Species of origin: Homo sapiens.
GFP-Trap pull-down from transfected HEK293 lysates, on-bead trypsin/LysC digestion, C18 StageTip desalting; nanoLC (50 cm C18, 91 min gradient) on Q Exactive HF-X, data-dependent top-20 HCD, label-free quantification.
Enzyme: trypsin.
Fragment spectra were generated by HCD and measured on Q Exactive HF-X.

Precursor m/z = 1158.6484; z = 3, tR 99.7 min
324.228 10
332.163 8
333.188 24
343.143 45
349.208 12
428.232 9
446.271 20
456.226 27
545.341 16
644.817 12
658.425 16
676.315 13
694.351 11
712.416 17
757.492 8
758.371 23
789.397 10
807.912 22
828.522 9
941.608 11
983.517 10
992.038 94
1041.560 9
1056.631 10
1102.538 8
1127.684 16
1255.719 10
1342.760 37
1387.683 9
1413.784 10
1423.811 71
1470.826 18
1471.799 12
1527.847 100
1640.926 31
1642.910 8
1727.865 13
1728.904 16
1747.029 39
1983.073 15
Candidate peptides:
- TMVSQQEKGIEGVQVIPLIPGAGEIIIADNIIK	90%
PTMs: none; Chemical formula: C155H265N39O48S; Mass error: +0.5 ppm; Bonds covered: 8 of 32; Protein match: ATP-binding cassette sub-family D member 3 (ABCD3, P28288); Protein positions: 409-441; Protein's organism: Homo sapiens
Fragment assignments: {"1423.811": "y14", "712.416": "y14++", "1747.029": "y17", "332.163": "b3", "1102.538": "b10", "644.817": "b12++", "1387.683": "b13", "694.351": "b13++", "758.371": "b14++", "807.912": "b15++", "1727.865": "b16", "324.228": "int(IPL)"}
Probable co-eluting peptide: SFVPNMIGGASQADLAVLVISAR (2+, m/z 1158.62): y3 333.188, y4 446.271, y5 545.341, y6 658.425, b6 676.315, y7 757.492, b7 789.397, y8 828.522, y9 941.608, y10 1056.631, y13 1342.760, y15 1470.826, y16 1527.847, y17 1640.926, y20 1983.073